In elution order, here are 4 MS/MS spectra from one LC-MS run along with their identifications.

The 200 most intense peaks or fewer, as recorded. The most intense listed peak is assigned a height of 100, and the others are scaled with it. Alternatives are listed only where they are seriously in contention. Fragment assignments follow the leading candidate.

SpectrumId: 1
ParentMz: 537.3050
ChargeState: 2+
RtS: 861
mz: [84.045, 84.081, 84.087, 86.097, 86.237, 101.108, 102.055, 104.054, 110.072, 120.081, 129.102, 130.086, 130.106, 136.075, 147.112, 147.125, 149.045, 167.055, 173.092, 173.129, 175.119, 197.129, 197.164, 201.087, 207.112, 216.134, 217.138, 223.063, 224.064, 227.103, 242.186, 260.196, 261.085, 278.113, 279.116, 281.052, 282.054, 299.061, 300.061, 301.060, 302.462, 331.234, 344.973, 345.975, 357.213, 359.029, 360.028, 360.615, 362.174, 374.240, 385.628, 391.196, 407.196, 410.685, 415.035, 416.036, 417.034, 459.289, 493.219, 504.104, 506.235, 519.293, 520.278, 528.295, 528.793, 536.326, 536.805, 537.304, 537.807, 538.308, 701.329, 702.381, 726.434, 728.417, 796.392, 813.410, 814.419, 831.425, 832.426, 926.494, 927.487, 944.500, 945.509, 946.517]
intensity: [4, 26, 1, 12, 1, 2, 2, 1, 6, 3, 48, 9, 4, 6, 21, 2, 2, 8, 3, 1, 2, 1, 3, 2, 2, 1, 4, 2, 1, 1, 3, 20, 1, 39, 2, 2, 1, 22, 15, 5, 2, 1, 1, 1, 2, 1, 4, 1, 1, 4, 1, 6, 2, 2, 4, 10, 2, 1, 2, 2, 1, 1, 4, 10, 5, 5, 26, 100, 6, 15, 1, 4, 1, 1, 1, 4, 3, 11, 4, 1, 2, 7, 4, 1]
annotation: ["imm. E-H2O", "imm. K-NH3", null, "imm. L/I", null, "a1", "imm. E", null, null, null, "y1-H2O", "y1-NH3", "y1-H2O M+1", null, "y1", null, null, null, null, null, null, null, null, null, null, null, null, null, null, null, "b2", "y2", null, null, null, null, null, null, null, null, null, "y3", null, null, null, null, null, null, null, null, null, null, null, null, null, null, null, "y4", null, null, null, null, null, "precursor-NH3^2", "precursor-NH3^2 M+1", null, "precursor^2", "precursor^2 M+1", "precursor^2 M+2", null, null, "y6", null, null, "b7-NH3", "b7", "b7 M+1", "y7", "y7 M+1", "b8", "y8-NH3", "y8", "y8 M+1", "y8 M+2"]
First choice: KLENEQALK isolated at M+1
Probability: 99%
Next best: n/a
Monoisotopic mass: 1071.5924 Da
Bonds covered: 7 of 8
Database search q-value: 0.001

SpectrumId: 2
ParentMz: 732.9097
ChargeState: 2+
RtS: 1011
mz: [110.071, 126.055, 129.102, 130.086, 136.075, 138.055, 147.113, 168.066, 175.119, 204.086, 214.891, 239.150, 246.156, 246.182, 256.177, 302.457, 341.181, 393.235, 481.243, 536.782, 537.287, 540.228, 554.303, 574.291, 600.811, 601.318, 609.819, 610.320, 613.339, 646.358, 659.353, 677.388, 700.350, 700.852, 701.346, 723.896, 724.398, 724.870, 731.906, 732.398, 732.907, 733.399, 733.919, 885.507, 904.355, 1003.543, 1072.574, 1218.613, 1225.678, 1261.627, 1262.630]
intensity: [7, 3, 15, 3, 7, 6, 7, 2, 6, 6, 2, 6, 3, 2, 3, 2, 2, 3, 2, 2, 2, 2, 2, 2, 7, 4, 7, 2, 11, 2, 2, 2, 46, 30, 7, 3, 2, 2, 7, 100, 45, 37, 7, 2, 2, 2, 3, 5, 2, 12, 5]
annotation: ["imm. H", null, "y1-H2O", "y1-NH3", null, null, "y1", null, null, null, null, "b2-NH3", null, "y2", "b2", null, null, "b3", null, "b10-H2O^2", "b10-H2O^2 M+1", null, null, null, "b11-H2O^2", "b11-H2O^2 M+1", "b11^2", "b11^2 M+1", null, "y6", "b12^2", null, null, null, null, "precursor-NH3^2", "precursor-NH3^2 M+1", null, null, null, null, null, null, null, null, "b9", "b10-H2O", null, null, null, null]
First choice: VRHPSLQNASQVK isolated at M+1
Probability: 99%
Next best: n/a
Monoisotopic mass: 1462.8005 Da
Bonds covered: 6 of 12
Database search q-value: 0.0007
Source protein: Uncharacterized protein (A0A7M7G218)
Organism: Nasonia vitripennis

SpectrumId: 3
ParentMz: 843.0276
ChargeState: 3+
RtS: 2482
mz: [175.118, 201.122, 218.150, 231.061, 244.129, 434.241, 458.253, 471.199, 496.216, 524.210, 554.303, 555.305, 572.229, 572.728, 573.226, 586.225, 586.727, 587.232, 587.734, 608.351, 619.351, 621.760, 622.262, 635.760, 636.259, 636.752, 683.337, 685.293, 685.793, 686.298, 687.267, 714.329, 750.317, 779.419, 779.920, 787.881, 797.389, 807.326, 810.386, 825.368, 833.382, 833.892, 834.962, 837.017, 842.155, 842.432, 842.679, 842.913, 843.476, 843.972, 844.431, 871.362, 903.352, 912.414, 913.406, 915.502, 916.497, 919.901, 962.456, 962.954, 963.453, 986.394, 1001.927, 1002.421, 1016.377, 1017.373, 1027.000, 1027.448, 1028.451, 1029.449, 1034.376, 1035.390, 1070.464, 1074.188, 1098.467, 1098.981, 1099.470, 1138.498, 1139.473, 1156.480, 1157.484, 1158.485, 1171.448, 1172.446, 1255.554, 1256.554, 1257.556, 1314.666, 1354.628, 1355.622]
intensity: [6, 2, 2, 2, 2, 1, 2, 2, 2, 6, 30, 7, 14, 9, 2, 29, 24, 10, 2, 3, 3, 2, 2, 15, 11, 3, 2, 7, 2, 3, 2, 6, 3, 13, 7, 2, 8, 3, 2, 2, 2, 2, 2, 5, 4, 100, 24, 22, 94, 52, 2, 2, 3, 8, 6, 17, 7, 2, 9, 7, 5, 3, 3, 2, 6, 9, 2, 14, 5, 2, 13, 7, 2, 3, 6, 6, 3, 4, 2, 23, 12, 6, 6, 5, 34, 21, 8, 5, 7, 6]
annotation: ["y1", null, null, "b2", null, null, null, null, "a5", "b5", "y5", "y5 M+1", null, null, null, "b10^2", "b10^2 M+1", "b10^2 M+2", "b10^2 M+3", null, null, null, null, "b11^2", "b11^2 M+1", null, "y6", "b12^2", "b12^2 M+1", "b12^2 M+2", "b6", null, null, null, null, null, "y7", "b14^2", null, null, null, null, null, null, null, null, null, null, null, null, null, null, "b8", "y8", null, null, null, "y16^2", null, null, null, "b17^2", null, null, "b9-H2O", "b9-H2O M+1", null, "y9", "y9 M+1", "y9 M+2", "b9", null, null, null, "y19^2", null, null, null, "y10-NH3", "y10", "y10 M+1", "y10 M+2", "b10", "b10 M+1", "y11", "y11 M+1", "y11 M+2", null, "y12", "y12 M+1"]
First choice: DDVGHYESMHVVEDDNEPGPQR isolated at M+2
Probability: 99%
Next best: n/a
Monoisotopic mass: 2524.0561 Da
Bonds covered: 15 of 21
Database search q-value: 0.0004
Source protein: RNA-binding protein 8A (100115053, A0A7M7LM79)
Organism: Nasonia vitripennis

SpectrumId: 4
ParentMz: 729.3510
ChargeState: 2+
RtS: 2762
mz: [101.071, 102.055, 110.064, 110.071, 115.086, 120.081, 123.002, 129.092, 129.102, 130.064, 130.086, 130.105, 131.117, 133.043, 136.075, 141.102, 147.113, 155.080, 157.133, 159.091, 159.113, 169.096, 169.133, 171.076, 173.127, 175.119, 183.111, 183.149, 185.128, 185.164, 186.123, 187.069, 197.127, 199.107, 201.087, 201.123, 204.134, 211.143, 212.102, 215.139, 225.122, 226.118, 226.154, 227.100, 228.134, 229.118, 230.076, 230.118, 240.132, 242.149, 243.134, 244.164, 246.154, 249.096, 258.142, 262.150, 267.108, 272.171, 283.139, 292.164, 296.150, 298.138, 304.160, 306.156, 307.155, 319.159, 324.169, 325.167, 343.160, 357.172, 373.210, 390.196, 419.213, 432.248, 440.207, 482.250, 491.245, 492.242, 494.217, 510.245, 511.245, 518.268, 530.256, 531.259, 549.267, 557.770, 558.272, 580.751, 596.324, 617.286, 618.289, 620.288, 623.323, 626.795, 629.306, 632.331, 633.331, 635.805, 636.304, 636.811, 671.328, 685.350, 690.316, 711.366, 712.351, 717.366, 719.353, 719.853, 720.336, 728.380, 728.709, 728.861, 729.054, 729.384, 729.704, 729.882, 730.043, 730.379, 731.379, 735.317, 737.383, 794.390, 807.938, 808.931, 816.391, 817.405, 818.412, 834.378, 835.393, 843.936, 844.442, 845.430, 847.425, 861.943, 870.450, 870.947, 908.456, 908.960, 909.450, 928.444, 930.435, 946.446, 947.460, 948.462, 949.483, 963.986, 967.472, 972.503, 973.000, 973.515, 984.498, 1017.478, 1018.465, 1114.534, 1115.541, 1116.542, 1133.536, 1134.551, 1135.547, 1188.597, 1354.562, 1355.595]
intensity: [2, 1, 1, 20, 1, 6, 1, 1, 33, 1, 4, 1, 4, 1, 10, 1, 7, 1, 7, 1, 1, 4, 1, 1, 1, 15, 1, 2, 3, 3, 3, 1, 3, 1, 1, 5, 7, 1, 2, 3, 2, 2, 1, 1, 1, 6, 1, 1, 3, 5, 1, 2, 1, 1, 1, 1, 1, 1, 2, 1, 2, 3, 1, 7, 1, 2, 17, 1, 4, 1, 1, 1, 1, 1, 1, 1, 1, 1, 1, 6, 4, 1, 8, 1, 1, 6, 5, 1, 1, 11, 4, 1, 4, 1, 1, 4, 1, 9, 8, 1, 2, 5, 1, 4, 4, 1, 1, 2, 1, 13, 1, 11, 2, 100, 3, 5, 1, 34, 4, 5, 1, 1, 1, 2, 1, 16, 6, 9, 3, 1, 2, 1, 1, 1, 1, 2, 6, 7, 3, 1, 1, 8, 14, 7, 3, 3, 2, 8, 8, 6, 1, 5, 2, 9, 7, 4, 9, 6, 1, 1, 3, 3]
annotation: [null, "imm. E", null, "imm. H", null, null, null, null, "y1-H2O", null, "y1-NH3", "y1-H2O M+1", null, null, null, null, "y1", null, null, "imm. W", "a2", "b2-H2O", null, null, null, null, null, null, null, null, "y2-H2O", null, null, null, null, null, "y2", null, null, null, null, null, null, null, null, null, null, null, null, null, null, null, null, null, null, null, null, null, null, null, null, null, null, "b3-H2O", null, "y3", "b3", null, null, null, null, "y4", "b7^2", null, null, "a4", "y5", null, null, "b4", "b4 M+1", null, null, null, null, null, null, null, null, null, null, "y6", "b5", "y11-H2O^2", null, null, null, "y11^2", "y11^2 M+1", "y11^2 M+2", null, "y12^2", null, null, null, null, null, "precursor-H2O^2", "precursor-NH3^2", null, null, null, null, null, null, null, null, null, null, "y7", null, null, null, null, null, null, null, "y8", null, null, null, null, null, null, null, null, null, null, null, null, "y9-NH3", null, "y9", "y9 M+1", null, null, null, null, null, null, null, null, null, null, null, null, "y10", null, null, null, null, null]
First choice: SVHWIVDETADGK isolated at M+1
Probability: 90%
Next best: n/a
Monoisotopic mass: 1455.6994 Da
Bonds covered: 12 of 12
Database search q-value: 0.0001
Source protein: Cleavage stimulation factor subunit 3 (A0A7M7QQU1)
Organism: Nasonia vitripennis

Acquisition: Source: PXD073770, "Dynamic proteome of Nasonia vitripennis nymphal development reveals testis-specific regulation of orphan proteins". Material from Nasonia vitripennis was analysed. Proteins were proteolysed with trypsin. Instrument: Q Exactive HF.